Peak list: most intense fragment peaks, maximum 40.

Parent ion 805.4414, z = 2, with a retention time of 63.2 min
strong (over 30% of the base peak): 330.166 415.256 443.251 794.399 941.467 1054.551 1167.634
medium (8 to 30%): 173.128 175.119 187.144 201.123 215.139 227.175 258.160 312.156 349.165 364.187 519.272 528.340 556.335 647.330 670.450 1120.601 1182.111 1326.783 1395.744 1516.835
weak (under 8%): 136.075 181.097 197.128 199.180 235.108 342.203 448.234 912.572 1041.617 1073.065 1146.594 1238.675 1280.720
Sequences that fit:
* ITDIIIFFQAVC(pam)R (highly likely)
Mods: propionamide on C12; Formula: C75H120N18O19S; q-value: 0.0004; Organism: Homo sapiens; Measured neutral mass: 1608.868 Da
Matched peaks: 175.12: y1, 187.14: a2, 197.13: b2-H2O, 199.18: internal II-CO, 215.14: b2, 227.18: internal II, 312.16: b3-H2O, 330.17: b3, 342.20: internal DII, 349.17: y2, 415.26: a4, 443.25: b4, 448.23: y3, 519.27: y4, 528.34: a5, 556.34: b5, 647.33: y5, 794.40: y6, 941.47: y7, 1054.55: y8, 1167.63: y9, 1280.72: y10, 1395.74: y11

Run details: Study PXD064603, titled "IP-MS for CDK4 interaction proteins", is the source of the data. The sample is from Homo sapiens. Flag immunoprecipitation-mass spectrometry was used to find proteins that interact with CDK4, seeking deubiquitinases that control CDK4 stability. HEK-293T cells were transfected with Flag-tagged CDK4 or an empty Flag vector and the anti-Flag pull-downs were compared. Recorded for this sample: strain: HEK-293T; material: cells; genotype: Flag empty vector; treatment: anti-Flag immunoprecipitation; time: 48 h after transfection; extract: Flag M2-agarose pull-down, SDS-PAGE. The digesting enzyme was trypsin. Peptides were fragmented with HCD and the spectra were recorded on Orbitrap Fusion Lumos.